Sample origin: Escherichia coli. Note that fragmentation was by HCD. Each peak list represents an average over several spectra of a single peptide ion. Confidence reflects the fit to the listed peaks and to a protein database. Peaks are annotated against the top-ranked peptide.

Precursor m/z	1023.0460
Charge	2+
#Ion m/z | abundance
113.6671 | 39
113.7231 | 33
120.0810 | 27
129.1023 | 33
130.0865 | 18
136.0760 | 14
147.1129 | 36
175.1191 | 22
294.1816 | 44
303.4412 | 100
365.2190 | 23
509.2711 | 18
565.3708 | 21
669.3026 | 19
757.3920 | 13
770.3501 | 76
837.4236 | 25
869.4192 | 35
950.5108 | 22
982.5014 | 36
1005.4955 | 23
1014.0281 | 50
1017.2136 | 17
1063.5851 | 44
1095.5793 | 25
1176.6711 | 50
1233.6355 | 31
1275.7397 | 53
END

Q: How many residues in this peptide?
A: Peptide length = 18 residues.

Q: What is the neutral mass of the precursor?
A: 2044.077 Da, i.e. (m/z − 1.00728) × 2.

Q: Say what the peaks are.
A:
ion	m/z
y1	147.11
y2	294.18
y3	365.22
y5	509.27
y6	669.30
y7	770.35
y8	869.42
y9	982.50
y10	1095.58
b7	837.42
b8	950.51
b9	1063.59
b10	1176.67
b11	1275.74
y1-18	129.10
y1-17	130.09
F immonium	120.08

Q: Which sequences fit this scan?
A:
1) Q[-17.0265]RVLNNEIILVTC[+57.0215]GSAFK (0.99)

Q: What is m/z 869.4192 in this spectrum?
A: The ion at m/z 869.4192 is y8, corresponding to the last 8 residues (VTCGSAFK), charge 1+.

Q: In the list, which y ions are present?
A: y1, y2, y3, y5, y6, y7, y8, y9 and y10.

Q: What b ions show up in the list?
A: b7, b8, b9, b10 and b11.